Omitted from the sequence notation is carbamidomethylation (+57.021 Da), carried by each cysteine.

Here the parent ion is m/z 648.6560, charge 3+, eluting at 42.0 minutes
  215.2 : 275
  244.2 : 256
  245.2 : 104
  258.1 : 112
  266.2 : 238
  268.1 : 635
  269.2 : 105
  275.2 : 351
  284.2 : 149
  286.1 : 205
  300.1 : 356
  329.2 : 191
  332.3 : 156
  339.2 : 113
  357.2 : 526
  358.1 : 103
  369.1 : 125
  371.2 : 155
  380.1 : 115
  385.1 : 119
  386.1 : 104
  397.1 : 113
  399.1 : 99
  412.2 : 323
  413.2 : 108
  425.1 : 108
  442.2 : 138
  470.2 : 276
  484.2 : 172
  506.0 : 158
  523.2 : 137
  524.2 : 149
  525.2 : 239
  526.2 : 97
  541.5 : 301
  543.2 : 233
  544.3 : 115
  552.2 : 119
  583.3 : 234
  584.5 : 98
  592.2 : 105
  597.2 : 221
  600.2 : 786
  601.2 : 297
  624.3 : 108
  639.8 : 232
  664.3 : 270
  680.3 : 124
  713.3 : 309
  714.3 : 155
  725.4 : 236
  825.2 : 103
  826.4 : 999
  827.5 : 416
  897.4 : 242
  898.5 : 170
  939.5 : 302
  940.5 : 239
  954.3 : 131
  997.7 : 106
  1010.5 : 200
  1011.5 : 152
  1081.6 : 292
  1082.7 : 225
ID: HACDILDELNVPYEKK
Estimated confidence: 95%
Elemental formula: C85H134N22O28S
Theoretical neutral mass: 1942.9459 Da
Explained intensity: 25%
Bonds covered: 9 of 15
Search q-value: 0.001
Species: Bacillus subtilis
Observed mass: 1942.946 Da
Order not shown by the fragments: H1-C3, L9-V11, P12-E14
Assignments: 275.2 y2+ +KK | 664.3 y5+ +PYE | 412.2 y10+++ | 369.1 b3+ +HAC | 484.2 b4+ +D | 597.2 b5+ +I | 825.2 b7+ +LD | 954.3 b8+ +E | 600.2 b15+++ | 826.4 b14-H2O++

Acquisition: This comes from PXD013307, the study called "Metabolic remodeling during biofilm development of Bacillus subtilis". Sample: Bacillus subtilis subsp. subtilis NCIB 3610 = ATCC 6051 = DSM 10. The protein sample was treated with trypsin for digestion. The spectra were recorded with HCD fragmentation. Fragment m/z values are accurate only to about 0.5.